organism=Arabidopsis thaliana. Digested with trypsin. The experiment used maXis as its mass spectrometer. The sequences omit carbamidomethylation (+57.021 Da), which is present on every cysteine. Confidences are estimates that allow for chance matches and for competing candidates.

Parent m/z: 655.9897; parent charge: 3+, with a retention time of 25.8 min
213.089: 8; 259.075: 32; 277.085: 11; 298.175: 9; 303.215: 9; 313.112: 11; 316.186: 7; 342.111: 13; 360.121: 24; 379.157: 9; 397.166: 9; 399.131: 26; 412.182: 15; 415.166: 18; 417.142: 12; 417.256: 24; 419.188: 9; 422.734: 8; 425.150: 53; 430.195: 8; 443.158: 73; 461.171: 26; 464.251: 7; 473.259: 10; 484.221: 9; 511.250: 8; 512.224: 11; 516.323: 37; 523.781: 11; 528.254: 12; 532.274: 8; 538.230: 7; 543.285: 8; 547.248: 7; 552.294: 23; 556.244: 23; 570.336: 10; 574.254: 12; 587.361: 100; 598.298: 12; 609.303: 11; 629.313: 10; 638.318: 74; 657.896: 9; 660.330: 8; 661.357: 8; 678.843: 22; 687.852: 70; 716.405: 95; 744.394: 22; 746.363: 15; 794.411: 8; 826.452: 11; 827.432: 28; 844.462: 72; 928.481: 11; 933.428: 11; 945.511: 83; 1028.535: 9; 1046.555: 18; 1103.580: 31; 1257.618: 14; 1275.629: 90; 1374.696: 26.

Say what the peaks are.
b(2)-H2O+ (259.075) | b(2)+ (277.085) | internal-TTI-H2O (298.175) | y(2)+ (303.215) | internal-TTI (316.186) | b(3)-H2O+ (360.121) | y(3)+ (417.256) | y(7)++ (422.734) | internal-TQEA (430.195) | b(4)-H2O+ (461.171) | y(8)-H2O++ (464.251) | y(8)++ (473.259) | y(4)+ (516.323) | y(9)++ (523.781) | y(10)-H2O++ (543.285) | y(10)++ (552.294) | y(5)-NH3+ (570.336) | b(5)-H2O+ (574.254) | y(5)+ (587.361) | y(12)-H2O++ (629.313) | y(12)++ (638.318) | y(13)-H2O++ (678.843) | y(13)++ (687.852) | y(6)+ (716.405) | y(14)++ (744.394) | y(7)-H2O+ (826.452) | y(7)-NH3+ (827.432) | y(7)+ (844.462) | y(8)-NH3+ (928.481) | y(8)+ (945.511) | y(9)+ (1046.555) | y(10)+ (1103.580) | y(12)-H2O+ (1257.618) | y(12)+ (1275.629) | y(13)+ (1374.696)

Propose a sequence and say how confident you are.
EM(ox)TTIVGDGTTQEAVNKR
Confidence: 0.99
Other candidates: none close

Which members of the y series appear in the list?
y2, y3, y4, y5, y6, y7, y8, y9, y10, y12, y13 and y14.